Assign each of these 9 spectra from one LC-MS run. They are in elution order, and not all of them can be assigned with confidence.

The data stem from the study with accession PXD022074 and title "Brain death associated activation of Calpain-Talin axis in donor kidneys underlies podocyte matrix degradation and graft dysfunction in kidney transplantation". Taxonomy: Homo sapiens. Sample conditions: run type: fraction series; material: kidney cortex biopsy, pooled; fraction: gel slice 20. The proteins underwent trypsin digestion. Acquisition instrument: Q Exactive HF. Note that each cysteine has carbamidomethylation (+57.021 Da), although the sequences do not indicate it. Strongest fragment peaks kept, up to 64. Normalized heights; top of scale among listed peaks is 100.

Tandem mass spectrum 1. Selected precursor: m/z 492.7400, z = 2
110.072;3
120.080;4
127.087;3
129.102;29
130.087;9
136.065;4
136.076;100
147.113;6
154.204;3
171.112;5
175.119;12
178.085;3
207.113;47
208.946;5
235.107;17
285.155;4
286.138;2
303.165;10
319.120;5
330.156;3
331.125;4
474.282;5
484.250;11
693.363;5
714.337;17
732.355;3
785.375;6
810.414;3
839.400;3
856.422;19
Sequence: unassigned

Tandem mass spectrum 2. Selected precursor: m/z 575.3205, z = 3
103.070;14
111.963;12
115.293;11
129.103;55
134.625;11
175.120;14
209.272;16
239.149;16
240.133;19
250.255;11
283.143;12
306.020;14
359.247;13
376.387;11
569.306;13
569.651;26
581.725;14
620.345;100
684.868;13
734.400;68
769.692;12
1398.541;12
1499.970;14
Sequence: no confident match

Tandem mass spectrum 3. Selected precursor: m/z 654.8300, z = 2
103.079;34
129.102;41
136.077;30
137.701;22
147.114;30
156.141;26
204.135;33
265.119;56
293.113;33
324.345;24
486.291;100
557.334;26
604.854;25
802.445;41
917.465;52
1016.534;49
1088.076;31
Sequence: EYVDLEREAGK
Posterior probability: 0.85
Marked peaks: 265.119 [a2]; 917.465 [y8]; 1016.534 [y9]; 802.445 [y7]; 129.102 [y1-H2O]; 204.135 [y2]; 293.113 [b2]; 136.077 [immonium Y]; 147.114 [y1]

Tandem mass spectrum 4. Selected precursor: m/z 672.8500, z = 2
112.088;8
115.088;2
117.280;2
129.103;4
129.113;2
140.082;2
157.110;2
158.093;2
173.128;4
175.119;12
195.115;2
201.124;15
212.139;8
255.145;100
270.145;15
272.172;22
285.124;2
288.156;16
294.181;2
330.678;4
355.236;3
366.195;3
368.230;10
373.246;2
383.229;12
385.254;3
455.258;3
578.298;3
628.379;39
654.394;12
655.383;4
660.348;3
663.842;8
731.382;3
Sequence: no confident match

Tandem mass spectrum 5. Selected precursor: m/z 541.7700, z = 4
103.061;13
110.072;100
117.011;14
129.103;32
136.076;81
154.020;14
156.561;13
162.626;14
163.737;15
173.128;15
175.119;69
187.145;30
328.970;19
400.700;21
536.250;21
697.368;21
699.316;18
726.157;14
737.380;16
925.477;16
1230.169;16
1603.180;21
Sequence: none found

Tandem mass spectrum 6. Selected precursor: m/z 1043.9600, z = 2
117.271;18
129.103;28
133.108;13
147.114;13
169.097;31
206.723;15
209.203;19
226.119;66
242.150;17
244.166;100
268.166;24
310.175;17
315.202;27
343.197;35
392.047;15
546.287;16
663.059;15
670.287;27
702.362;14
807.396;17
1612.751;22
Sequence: not identified

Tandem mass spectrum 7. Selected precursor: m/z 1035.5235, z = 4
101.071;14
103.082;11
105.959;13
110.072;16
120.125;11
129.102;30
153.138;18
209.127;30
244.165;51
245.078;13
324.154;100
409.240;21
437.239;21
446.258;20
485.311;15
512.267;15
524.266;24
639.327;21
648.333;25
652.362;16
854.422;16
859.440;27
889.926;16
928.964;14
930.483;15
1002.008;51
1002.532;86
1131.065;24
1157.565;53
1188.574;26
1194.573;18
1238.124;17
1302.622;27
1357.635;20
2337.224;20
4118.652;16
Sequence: unknown

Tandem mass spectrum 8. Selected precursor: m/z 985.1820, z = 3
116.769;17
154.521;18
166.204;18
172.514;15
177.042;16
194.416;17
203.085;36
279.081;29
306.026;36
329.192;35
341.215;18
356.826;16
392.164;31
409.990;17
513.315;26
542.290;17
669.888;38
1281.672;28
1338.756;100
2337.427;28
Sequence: M[+15.9949]MITSQDVLHSWAVPTLGLKTDAIPGR
Posterior probability: 0.30
Other candidates: MM[+15.9949]ITSQDVLHSWAVPTLGLKTDAIPGR (prob. 0.25)
These differ only in where the modification sits.
Marked peaks under the best match: 1338.756 [y13]; 669.888 [y13 2+]; 329.192 [y3]; 392.164 [b3]; 279.081 [b2]; 1281.672 [y24 2+]; 513.315 [y5]

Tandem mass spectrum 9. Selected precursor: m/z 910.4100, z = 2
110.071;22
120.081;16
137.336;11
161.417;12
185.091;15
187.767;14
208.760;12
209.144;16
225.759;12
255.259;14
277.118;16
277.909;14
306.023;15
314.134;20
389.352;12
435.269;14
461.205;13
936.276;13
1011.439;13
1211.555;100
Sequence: no reliable match